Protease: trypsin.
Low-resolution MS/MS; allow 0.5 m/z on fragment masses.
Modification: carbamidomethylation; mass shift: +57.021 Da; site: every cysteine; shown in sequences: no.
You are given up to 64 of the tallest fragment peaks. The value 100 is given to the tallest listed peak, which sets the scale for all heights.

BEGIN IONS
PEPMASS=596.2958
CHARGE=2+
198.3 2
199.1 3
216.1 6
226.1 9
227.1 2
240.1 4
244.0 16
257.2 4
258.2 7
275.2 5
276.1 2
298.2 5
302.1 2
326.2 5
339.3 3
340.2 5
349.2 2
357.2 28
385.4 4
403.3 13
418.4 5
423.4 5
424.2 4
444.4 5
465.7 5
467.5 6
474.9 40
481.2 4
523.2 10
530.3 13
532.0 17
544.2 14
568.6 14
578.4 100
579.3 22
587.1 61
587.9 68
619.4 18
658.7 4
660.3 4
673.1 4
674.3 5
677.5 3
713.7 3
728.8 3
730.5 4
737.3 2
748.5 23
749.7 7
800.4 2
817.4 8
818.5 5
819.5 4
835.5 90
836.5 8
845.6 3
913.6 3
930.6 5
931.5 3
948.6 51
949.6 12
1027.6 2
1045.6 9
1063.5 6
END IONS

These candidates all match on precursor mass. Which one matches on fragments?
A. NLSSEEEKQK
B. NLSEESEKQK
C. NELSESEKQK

Selected: C, NELSESEKQK.

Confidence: secure, 99%
Peak identities: {"275.2": "y2", "403.3": "y3", "619.4": "y5", "748.5": "y6", "835.5": "y7", "948.6": "y8", "474.9": "y8++", "244.0": "b2", "357.2": "b3", "444.4": "b4", "660.3": "b6", "1045.6": "b9", "257.2": "y2-H2O", "258.2": "y2-NH3", "385.4": "y3-H2O", "730.5": "y6-H2O", "817.4": "y7-H2O", "930.6": "y8-H2O", "530.3": "y9-H2O++", "226.1": "b2-H2O", "339.3": "b3-H2O", "340.2": "b3-NH3", "1027.6": "b9-H2O", "216.1": "a2", "587.1": "precursor-H2O++", "836.5": "y7 13C", "949.6": "y8 13C"}